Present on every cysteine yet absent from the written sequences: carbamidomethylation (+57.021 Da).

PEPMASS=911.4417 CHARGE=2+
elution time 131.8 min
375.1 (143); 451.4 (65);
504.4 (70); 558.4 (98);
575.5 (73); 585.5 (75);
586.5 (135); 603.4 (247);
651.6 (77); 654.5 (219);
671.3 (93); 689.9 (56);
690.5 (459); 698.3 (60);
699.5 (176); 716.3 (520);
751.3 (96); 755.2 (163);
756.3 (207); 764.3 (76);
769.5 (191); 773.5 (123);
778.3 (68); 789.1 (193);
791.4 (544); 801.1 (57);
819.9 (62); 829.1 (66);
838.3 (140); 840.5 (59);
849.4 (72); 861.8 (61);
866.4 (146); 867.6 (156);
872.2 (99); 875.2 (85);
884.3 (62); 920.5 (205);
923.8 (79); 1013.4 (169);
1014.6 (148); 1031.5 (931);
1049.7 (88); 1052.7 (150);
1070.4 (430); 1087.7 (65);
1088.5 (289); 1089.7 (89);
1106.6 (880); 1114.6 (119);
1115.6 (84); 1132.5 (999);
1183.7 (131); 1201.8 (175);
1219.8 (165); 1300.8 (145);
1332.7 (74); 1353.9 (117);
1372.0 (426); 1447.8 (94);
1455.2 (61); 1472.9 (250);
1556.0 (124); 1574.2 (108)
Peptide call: NLFDLLGEETPAATTTE
Certainty: high
Mods: none
Molecular formula: C79H124N18O31
Precursor error: +0.5 ppm
Intensity explained: 67%
Bond coverage: 11 of 16
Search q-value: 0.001
Source protein: Ribosome-associated protein oga1 (oga1, O42914)
Organism: Schizosaccharomyces pombe
Measured neutral mass: 1820.869 Da
Cleavage: one end was not made by the enzyme
Order not shown by the fragments: N1-F3, P11-A12, T15-E17
Annotated peaks: b3 375.1 | y4 451.4 | y5-H2O 504.4 | b5-H2O 585.5 | b5-NH3 586.5 | b5 603.4 | y7 690.5 | b6-H2O 698.3 | b6-NH3 699.5 | b6 716.3 | b7-NH3 756.3 | b7 773.5 | y8 791.4 | b8-H2O 884.3 | y9 920.5 | b9 1031.5 | y10 1049.7 | y11-H2O 1088.5 | y11-H2O isotope 1089.7 | y11 1106.6 | b10-H2O 1114.6 | b10 1132.5 | a11 or y12-H2O 1201.8 | y12 1219.8 | b12 1300.8 | y13 1332.7 | b13 1372.0 | y14 1447.8 | b14 1472.9 | b15-H2O 1556.0

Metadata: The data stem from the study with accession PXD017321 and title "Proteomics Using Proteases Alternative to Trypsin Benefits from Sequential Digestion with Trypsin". The sample was obtained from Schizosaccharomyces pombe OY26. Experimental condition: strain: oy26; material: whole cell lysate; extract: in-gel digest with GluC. Enzyme used for proteolysis: Glu-C. Tandem mass spectra were obtained on LTQ Orbitrap Elite by means of CID fragmentation. Fragments were measured at unit resolution, so match them within 0.5 m/z.